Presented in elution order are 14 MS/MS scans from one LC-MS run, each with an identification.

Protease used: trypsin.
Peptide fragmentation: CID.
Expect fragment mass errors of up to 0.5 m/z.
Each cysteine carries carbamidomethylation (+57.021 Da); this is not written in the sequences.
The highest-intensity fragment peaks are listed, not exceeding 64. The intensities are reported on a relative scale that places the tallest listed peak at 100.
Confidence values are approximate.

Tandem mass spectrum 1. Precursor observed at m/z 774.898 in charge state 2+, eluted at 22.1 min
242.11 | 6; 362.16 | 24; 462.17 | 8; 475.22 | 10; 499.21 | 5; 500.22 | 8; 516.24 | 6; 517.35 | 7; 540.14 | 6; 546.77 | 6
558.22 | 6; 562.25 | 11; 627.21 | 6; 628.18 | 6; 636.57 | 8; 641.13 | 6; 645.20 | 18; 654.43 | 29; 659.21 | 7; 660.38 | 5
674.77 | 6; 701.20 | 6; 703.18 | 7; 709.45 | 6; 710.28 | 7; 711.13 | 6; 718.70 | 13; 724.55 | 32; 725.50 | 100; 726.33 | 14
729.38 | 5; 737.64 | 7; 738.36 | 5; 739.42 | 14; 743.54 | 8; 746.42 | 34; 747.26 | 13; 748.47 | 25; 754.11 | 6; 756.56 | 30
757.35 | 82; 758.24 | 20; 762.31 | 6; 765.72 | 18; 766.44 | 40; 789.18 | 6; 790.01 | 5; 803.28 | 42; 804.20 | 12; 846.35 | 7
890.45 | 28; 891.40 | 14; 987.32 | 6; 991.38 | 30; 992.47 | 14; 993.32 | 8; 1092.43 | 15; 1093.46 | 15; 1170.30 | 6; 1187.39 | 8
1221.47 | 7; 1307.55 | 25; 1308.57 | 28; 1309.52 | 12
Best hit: IQSQTTSGPSSISQK, 99%
Fragment ions: 362.16 [y3], 475.22 [y4], 562.25 [y5], 746.42 [y7], 890.45 [y9], 991.38 [y10], 1092.43 [y11], 546.77 [y11^2], 1307.55 [y13], 654.43 [y13^2], 242.11 [b2], 558.22 [b5], 659.21 [b6], 987.32 [b10], 1187.39 [b12], 645.20 [y13-18^2], 540.14 [b5-18], 641.13 [b6-18], 803.28 [y8 or b8], 765.72 [parent-18^2], 747.26 [y7 isotope], 891.40 [y9 isotope], 992.47 [y10 isotope]

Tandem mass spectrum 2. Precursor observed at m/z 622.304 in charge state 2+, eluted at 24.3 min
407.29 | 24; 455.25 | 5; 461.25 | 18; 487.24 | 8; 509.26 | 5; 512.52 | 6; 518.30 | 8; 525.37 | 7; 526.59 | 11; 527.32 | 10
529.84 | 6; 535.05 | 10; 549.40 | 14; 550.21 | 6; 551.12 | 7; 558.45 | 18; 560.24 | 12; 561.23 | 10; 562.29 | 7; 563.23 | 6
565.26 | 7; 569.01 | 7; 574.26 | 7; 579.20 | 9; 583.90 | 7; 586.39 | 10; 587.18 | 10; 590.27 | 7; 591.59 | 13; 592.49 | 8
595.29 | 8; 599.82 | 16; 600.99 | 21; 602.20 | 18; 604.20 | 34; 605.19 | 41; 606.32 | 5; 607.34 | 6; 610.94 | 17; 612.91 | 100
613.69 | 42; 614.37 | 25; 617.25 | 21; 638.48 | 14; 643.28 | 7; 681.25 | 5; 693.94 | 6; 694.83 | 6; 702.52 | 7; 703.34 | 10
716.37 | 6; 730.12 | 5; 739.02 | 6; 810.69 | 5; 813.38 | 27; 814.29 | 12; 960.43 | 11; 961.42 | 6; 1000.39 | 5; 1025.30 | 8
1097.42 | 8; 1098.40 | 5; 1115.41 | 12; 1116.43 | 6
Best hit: KDEIDEMVHK, 90%
Fragment ions: 643.28 [y5], 1000.39 [y8], 1115.41 [y9], 558.45 [y9^2], 730.12 [b6], 960.43 [b8], 549.40 [b9^2 or y9-18^2], 612.91 [parent-18^2], 961.42 [b8 isotope], 1116.43 [y9 isotope]

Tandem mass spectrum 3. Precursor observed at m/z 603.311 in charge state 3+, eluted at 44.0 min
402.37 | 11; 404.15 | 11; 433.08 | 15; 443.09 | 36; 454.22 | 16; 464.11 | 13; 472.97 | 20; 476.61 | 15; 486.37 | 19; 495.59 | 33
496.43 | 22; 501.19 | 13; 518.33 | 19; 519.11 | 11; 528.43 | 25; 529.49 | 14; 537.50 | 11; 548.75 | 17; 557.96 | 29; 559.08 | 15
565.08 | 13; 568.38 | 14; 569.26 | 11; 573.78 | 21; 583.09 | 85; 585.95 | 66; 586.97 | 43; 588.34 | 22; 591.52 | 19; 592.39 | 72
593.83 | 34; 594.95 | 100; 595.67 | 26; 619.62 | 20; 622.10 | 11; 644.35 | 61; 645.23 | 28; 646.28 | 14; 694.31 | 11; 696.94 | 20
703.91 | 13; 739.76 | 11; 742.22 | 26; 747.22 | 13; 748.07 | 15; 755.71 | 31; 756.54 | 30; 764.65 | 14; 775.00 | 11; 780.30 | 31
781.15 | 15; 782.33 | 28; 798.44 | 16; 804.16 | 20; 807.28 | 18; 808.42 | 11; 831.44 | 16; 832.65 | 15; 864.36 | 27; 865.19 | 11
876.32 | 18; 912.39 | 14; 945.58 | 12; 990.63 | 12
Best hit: LMHALQYSGYGGGAAALK, 99%
Fragment ions: 644.35 [y8], 807.28 [y9], 404.15 [y9^2], 864.36 [y10], 782.33 [y16^2], 694.31 [b6], 501.19 [b9^2], 583.09 [b10^2], 703.91 [b14^2], 775.00 [b16^2], 831.44 [b17^2], 472.97 [y5 or b8^2], 645.23 [y8 isotope], 808.42 [y9 isotope], 865.19 [y10 isotope]

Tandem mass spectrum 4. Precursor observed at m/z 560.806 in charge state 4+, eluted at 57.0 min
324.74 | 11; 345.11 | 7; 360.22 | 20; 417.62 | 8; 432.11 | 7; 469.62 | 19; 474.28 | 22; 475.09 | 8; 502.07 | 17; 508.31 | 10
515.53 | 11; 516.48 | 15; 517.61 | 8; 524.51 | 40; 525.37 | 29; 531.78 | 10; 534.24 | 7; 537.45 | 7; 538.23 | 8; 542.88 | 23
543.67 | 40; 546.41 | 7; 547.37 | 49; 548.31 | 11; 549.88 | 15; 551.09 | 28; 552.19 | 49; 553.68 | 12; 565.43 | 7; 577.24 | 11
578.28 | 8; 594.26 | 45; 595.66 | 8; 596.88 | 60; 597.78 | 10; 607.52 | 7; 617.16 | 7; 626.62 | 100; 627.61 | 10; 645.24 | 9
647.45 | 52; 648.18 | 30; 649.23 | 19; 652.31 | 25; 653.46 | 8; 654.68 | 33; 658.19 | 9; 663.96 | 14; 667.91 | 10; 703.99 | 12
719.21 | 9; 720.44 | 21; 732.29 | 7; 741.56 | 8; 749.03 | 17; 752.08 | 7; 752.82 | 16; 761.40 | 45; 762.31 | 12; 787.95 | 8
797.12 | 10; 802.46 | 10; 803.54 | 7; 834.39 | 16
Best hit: HLVLNAADLTVDSASVSFKPR, 90%
Fragment ions: 596.88 [y11^2], 647.45 [y12^2], 703.99 [y13^2], 761.40 [y14^2], 797.12 [y15^2], 577.24 [b5], 648.18 [b6], 324.74 [b6^2], 360.22 [b7^2], 834.39 [b8], 474.28 [b9^2], 524.51 [b10^2], 787.95 [y15-18^2], 547.37 [y4 or y10^2]

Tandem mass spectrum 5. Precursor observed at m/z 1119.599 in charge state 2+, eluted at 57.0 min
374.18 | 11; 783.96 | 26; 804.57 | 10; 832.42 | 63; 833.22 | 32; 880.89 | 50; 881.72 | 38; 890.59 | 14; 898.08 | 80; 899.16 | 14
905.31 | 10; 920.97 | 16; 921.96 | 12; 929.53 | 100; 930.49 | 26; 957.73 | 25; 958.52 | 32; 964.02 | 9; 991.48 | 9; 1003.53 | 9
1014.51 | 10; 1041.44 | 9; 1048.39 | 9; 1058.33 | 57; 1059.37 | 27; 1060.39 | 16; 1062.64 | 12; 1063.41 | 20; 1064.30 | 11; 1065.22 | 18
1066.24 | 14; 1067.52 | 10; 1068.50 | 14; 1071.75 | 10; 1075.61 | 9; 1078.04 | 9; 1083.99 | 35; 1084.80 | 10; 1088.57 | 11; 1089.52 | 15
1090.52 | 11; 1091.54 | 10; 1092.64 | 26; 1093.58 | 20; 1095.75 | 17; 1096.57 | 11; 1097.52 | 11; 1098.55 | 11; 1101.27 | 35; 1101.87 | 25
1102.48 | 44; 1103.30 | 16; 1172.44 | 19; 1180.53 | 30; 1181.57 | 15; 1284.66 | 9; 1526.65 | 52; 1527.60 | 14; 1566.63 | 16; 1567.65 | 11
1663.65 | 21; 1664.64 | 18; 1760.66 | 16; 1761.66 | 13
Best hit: IPIGPPPPPSGGLPGTLNSDQAR, 90%
Fragment ions: 374.18 [y3], 1058.33 [y10], 1566.63 [y16], 783.96 [y16^2], 1663.65 [y17], 832.42 [y17^2], 1760.66 [y18], 880.89 [y18^2], 929.53 [y19^2], 1014.51 [y21^2], 1067.52 [b12], 1180.53 [b13], 1041.44 [y10-17], 1059.37 [y10 isotope], 1181.57 [b13 isotope], 1567.65 [y16 isotope], 1664.64 [y17 isotope], 1761.66 [y18 isotope]

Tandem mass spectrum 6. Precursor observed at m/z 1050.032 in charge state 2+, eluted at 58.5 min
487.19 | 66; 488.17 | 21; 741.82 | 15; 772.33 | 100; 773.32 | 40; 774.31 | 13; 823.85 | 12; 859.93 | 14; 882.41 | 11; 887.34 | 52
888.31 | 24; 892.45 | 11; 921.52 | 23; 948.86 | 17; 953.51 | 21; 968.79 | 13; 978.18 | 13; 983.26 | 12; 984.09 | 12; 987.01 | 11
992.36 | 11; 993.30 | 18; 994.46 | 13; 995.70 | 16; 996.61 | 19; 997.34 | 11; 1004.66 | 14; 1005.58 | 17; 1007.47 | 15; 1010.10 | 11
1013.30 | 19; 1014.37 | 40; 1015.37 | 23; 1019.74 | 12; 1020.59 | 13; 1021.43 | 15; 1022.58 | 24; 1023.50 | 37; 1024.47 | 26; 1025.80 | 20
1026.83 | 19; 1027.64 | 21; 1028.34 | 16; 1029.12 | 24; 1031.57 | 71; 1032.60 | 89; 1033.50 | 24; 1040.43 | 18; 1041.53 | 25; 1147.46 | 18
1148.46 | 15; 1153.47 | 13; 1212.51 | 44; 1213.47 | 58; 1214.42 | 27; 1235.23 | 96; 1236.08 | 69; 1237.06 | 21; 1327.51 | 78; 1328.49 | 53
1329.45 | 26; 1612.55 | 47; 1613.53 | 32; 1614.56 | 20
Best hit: [+42.0106]-AARPTIMVTNDDGIDAAGLR, 90%
Fragment ions: 487.19 [y5], 772.33 [y8], 887.34 [y9], 882.41 [b8], 1212.51 [b11], 1327.51 [b12], 1612.55 [b15], 488.17 [y5 isotope], 773.32 [y8 isotope], 888.31 [y9 isotope], 1328.49 [b12 isotope], 1613.53 [b15 isotope]

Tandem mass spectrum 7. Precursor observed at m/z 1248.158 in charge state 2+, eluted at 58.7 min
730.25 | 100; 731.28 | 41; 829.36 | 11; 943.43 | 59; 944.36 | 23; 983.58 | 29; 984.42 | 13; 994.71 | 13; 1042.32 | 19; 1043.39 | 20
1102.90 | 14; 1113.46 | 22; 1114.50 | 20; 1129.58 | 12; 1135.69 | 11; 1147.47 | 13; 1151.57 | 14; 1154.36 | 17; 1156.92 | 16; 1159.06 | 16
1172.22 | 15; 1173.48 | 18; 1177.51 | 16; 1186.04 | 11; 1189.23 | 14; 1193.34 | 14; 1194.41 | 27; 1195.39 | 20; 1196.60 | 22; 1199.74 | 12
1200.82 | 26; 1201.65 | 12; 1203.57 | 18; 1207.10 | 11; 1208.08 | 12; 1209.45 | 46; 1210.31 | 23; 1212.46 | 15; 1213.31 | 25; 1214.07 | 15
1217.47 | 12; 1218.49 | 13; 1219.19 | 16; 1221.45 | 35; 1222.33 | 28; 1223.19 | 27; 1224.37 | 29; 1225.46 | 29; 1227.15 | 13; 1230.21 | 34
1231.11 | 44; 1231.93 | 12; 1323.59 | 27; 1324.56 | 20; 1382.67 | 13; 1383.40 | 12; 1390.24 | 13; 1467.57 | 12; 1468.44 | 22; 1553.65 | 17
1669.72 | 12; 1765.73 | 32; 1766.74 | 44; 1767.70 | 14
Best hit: IISGVAEGVTTGSPIAVNVPNTDQR, 90%
Fragment ions: 730.25 [y6], 829.36 [y7], 943.43 [y8], 1042.32 [y9], 1113.46 [y10], 1323.59 [y12], 1467.57 [y14], 1669.72 [y16], 1382.67 [b15], 731.28 [y6 isotope], 944.36 [y8 isotope], 1324.56 [y12 isotope]

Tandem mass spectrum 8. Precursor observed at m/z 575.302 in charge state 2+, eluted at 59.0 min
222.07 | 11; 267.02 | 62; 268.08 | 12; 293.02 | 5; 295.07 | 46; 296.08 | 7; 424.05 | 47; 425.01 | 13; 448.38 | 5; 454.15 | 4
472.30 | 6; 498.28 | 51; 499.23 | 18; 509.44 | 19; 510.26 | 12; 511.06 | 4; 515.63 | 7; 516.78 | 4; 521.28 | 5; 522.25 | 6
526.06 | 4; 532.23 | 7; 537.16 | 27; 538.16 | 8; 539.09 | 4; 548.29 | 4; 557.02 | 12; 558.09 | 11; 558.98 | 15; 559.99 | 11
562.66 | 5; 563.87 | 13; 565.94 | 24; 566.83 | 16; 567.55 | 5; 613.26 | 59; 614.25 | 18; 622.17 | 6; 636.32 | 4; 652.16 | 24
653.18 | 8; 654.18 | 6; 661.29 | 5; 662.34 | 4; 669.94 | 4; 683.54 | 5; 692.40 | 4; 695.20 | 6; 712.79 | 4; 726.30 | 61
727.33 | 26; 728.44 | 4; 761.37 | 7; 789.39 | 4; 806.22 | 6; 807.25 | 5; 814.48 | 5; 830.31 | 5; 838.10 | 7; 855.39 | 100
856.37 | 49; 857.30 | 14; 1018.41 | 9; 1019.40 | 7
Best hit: MYEIDPLLR, 99%
Fragment ions: 498.28 [y4], 613.26 [y5], 726.30 [y6], 855.39 [y7], 1018.41 [y8], 295.07 [b2], 424.05 [b3], 537.16 [b4], 652.16 [b5], 267.02 [a2], 425.01 [b3 isotope], 499.23 [y4 isotope], 538.16 [b4 isotope], 614.25 [y5 isotope], 653.18 [b5 isotope], 727.33 [y6 isotope], 856.37 [y7 isotope], 1019.40 [y8 isotope]

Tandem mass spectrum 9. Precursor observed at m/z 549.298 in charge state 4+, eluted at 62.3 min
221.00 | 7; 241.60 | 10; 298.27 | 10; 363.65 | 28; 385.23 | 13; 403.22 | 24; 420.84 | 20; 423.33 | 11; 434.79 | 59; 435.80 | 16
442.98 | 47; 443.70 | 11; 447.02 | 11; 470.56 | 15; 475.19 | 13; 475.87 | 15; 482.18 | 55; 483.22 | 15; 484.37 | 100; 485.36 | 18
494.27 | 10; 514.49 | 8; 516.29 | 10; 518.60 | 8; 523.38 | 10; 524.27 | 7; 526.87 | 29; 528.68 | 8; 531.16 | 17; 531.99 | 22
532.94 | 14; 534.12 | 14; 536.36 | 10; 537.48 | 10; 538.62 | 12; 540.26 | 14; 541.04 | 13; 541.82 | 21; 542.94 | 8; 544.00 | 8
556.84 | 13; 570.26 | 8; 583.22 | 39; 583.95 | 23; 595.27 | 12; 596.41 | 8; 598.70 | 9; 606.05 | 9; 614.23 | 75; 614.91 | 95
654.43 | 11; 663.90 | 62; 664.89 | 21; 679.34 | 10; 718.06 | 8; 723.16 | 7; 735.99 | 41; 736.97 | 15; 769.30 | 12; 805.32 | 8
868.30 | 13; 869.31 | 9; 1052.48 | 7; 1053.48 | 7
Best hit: WRPLTDVVDGYSPTLPHLK, 99%
Fragment ions: 494.27 [y4], 805.32 [y7], 447.02 [y8^2], 528.68 [y9^2], 556.84 [y10^2], 614.23 [y11^2], 663.90 [y12^2], 442.98 [y12^3], 514.49 [y14^3], 221.00 [b3^2], 654.43 [b5], 769.30 [b6], 385.23 [b6^2], 868.30 [b7], 434.79 [b7^2], 484.37 [b8^2], 541.82 [b9^2], 570.26 [b10^2], 536.36 [b4-17]

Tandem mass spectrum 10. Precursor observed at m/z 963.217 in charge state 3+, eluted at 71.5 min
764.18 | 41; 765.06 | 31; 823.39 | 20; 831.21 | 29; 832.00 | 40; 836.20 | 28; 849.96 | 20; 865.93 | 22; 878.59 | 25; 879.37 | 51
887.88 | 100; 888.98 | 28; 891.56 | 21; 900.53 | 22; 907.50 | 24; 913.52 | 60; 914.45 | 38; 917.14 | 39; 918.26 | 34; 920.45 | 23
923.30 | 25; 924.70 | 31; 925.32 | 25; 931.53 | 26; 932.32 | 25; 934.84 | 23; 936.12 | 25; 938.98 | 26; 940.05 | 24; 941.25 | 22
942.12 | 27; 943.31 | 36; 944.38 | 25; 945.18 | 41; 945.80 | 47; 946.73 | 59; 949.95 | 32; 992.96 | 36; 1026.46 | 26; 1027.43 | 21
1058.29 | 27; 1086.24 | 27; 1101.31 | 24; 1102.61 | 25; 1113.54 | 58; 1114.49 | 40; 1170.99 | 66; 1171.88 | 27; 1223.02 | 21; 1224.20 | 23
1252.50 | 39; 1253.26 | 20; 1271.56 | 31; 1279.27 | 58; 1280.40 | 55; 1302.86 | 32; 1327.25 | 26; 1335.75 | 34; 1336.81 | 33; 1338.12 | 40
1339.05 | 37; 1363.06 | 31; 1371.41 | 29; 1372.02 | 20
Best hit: TLIESQLHVPVSQQTLSLNQNLLLAK, 90%
Fragment ions: 913.52 [y8], 1026.46 [y9], 1113.54 [y10], 836.20 [y15^2], 887.88 [b16^2], 931.53 [b17^2], 1223.02 [b22^2], 1279.27 [b23^2], 1335.75 [b24^2], 1371.41 [b25^2], 914.45 [y8 isotope], 1027.43 [y9 isotope], 1114.49 [y10 isotope]

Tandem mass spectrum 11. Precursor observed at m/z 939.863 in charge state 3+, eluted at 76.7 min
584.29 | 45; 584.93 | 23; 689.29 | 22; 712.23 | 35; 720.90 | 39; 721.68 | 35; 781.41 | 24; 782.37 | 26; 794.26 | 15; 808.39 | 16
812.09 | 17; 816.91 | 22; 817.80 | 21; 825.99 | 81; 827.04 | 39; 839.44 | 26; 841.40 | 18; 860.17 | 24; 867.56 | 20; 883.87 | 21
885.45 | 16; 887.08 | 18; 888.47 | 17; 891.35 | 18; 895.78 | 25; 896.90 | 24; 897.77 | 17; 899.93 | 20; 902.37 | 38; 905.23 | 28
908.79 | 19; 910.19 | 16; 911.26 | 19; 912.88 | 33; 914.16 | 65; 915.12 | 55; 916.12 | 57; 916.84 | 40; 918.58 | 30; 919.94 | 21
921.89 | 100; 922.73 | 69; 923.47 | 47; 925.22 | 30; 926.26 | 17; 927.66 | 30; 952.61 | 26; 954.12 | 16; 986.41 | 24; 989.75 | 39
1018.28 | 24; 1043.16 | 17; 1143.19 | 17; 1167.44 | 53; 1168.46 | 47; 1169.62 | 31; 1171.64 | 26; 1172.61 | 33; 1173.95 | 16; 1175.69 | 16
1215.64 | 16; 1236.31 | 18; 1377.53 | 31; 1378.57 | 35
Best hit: ILRPGLGITEMATSPLPGVPNAVWTVK, 90%
Fragment ions: 914.16 [y8], 1167.44 [y11], 584.29 [y11^2], 1377.53 [y13], 720.90 [b14^2], 825.99 [b16^2], 952.61 [b19^2], 1143.19 [b23^2], 1236.31 [b24^2], 689.29 [y13^2 or b7-18], 1168.46 [y11 isotope]

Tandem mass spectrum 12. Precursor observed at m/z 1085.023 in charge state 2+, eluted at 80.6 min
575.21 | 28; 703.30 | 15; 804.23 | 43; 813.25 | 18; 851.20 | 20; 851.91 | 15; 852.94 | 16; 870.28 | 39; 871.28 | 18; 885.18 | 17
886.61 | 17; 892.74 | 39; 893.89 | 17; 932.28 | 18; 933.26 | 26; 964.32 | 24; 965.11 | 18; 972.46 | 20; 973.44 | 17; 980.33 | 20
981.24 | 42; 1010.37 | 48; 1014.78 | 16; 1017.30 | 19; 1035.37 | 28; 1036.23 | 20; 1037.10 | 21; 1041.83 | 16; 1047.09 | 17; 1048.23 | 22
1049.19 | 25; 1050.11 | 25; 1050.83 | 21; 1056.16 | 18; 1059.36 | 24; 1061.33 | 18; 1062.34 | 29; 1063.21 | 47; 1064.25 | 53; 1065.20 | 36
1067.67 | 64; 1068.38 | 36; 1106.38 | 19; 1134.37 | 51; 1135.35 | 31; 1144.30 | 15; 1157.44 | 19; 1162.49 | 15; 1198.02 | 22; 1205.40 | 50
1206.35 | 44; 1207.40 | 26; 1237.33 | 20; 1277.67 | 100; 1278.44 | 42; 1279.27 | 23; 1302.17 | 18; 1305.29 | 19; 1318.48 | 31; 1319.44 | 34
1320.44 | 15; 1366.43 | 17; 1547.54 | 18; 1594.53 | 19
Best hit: FGDGFVEVLAAMQTQGEAGNK, 90%
Fragment ions: 575.21 [y6], 703.30 [y7], 804.23 [y8], 932.28 [y9], 1063.21 [y10], 1134.37 [y11], 1205.40 [y12], 1318.48 [y13], 851.20 [b8], 964.32 [b9], 1035.37 [b10], 1106.38 [b11], 1237.33 [b12], 1594.53 [b15], 1017.30 [b10-18], 1036.23 [b10 isotope], 1135.35 [y11 isotope], 1206.35 [y12 isotope]

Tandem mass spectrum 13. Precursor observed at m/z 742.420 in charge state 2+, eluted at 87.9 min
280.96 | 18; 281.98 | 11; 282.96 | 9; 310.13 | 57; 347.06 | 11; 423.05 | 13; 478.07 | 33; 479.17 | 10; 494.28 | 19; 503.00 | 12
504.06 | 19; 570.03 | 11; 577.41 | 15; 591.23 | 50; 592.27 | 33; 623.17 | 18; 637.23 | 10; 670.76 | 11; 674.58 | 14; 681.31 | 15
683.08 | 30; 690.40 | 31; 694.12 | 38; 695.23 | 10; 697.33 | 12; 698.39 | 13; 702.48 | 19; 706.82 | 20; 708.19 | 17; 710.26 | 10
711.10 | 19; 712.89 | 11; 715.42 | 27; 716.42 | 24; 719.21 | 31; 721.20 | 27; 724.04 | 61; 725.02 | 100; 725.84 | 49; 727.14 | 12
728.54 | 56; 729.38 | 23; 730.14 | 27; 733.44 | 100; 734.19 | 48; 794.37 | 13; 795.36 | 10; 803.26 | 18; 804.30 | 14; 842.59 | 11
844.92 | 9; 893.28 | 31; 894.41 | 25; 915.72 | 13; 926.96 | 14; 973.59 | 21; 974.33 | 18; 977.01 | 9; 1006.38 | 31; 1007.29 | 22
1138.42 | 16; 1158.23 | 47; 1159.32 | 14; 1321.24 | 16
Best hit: [-17.0265]-QLASQGLLVIMTAR, 90%
Fragment ions: 347.06 [y3], 478.07 [y4], 591.23 [y5], 690.40 [y6], 803.26 [y7], 973.59 [y9], 681.31 [b7], 794.37 [b8], 893.28 [b9], 1006.38 [b10], 494.28 [b5-17], 733.44 [parent-18^2], 479.17 [y4 isotope], 1007.29 [b10 isotope]

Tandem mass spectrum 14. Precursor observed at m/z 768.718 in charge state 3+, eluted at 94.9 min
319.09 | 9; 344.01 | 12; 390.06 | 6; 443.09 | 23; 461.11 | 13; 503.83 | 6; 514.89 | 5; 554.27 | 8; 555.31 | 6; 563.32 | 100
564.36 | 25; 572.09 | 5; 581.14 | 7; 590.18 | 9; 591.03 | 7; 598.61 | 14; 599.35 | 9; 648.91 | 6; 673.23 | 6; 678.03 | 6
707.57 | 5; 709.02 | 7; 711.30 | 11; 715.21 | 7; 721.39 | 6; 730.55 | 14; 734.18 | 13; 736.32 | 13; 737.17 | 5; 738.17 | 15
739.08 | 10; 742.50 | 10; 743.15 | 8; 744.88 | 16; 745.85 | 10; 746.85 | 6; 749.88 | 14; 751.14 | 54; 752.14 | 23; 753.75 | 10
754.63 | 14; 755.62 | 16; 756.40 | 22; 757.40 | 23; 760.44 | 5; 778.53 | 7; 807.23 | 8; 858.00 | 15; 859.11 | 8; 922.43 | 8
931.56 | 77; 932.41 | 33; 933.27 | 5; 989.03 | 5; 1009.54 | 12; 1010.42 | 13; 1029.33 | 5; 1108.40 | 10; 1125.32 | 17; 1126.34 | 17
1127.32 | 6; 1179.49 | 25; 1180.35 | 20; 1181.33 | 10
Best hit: [+42.0106]-MLGVFNSSMVAPPEELVAAGSR, 99%
Fragment ions: 319.09 [y3], 390.06 [y4], 461.11 [y5], 673.23 [y7], 514.89 [y10^2], 1125.32 [y11], 563.32 [y11^2], 598.61 [y12^2], 757.40 [y15^2], 858.00 [y17^2], 1009.54 [y20^2], 344.01 [b3], 443.09 [b4], 1108.40 [b10], 1179.49 [b11], 1010.42 [y10-18], 572.09 [b5-18], 581.14 [b11-18^2], 807.23 [b15-18^2], 590.18 [b5 or b11^2], 922.43 [b17^2 or y18-18^2], 931.56 [y18^2 or y9], 1180.35 [b11 isotope]